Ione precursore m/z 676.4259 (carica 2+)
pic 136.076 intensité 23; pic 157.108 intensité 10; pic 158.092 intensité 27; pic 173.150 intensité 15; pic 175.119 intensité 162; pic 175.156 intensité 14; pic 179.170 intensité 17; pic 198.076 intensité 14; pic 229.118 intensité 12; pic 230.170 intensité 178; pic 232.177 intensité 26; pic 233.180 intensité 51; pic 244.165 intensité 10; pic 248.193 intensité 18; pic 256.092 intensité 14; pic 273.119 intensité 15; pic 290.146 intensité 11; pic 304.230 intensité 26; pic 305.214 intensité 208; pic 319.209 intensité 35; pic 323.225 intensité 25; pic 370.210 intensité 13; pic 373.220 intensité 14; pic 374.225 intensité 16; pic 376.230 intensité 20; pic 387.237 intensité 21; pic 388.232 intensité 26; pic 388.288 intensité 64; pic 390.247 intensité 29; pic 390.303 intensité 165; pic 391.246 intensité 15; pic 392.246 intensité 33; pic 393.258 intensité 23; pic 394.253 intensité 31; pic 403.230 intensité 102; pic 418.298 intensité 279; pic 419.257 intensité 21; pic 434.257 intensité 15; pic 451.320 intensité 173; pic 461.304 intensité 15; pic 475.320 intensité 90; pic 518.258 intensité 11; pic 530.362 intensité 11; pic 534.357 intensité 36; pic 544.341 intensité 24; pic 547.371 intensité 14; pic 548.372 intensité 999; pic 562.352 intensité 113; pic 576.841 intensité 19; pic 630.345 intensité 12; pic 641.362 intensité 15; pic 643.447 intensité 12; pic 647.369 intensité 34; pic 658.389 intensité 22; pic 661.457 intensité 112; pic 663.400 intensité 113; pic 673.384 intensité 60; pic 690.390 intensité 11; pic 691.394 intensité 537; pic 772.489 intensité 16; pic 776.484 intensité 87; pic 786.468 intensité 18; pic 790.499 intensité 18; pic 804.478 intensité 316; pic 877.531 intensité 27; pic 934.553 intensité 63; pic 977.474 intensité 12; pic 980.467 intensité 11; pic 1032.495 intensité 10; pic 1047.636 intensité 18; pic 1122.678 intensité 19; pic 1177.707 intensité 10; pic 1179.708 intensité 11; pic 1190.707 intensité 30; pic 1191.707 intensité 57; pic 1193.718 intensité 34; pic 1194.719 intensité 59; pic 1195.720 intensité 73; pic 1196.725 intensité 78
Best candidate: [TMTpro]-LGSELPK[TMTpro]
Reliability: 0.99
Mods: a TMTpro tag on the N-terminus and a TMTpro tag on K7
Formula: C49[13C]14H108N10[15N]4O17
Matched intensity: 67%
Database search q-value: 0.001
Neutral mass: 1350.837 Da
Order not shown by the fragments: none
Identified fragments: y2 at 548.372 | b4 at 691.394 | b5 at 804.478 | b1 at 418.298 | whole tag at 305.214 | y1 at 451.320 | a1 at 390.303 | b3 at 562.352 | a4 at 663.400 | y3 at 661.457 | b2 at 475.320 | a5 at 776.484 | y6 at 934.553 | b4-H2O at 673.384 | a3 at 534.357 | y5 at 877.531 | b3-H2O at 544.341 | y4-NH3(2+) at 387.237 | y4 at 790.499 | b5-H2O at 786.468 | y4-H2O at 772.489 | y3-H2O at 643.447 | y2-H2O at 530.362

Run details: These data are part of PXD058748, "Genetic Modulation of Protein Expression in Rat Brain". The sample was sourced from Rattus norvegicus. Digestion protease: trypsin. Acquired on Orbitrap Fusion with HCD.